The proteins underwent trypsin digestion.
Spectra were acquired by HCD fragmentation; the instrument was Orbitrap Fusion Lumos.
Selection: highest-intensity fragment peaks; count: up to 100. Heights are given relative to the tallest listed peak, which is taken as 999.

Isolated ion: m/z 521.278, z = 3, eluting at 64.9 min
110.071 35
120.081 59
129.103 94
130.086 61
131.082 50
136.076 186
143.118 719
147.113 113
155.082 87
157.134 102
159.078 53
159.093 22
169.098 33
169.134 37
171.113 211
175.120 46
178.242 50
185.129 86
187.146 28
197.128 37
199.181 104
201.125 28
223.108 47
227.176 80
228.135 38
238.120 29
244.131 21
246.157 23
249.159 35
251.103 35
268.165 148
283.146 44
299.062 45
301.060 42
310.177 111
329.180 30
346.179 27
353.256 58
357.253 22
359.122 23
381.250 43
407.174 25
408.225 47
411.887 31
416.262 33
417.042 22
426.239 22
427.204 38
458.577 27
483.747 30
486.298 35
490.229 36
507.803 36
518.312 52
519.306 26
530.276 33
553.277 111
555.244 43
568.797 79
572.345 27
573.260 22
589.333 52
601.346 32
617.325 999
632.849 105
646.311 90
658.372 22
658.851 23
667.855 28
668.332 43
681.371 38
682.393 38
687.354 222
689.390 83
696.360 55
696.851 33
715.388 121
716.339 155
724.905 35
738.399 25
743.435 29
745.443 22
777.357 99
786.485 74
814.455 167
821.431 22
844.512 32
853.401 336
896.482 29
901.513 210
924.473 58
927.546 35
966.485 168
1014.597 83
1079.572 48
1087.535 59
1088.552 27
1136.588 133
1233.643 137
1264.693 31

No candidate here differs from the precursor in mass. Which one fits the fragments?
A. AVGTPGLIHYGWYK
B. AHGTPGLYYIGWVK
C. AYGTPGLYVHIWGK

The answer is A, AVGTPGLIHYGWYK. Number of matched b and y ions: 19 for A, 1 for B and 3 for C.

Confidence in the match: high
Peaks accounted for: 110.071 Imm-H, 129.103 y1-18, 130.086 y1-17, 131.082 internal GT-28, 136.076 Imm-Y, 143.118 a2, 147.113 y1, 155.082 internal PG, 159.078 internal GT, 159.093 Imm-W, 171.113 b2, 199.181 internal LI-28, 227.176 internal LI, 228.135 b3, 268.165 internal PGL, 310.177 y2, 329.180 b4, 381.250 internal PGLI, 407.174 internal YGW, 408.225 b5-18, 426.239 b5, 427.204 y6^2, 483.747 y7^2, 518.312 internal PGLIH, 553.277 y4, 568.797 y9^2, 617.325 y10^2, 667.855 y11^2, 681.371 internal PGLIHY, 687.354 y12-18^2, 696.360 y12^2, 716.339 y5, 853.401 y6, 966.485 y7, 1079.572 y8, 1136.588 y9, 1233.643 y10